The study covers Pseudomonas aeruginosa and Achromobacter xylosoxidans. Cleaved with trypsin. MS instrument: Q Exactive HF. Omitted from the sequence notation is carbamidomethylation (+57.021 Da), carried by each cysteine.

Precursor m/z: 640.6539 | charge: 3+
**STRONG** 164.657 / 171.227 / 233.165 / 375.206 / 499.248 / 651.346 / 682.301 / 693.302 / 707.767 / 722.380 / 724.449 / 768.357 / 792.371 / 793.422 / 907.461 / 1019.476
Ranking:
1. QAAEVAESNLNAAANATFK	90%
PTMs: none
Calculated mass: 1918.9385 Da
Error: +0.7 ppm
Explained intensity: 57%
Bond coverage: 5 of 18
Precursor neutral mass: 1918.940 Da
Explained peaks: 499.248 [b5] | 651.346 [y6] | 682.301 [b7-NH3] | 722.380 [y7] | 768.357 [b8-H2O] | 793.422 [y8] | 907.461 [y9]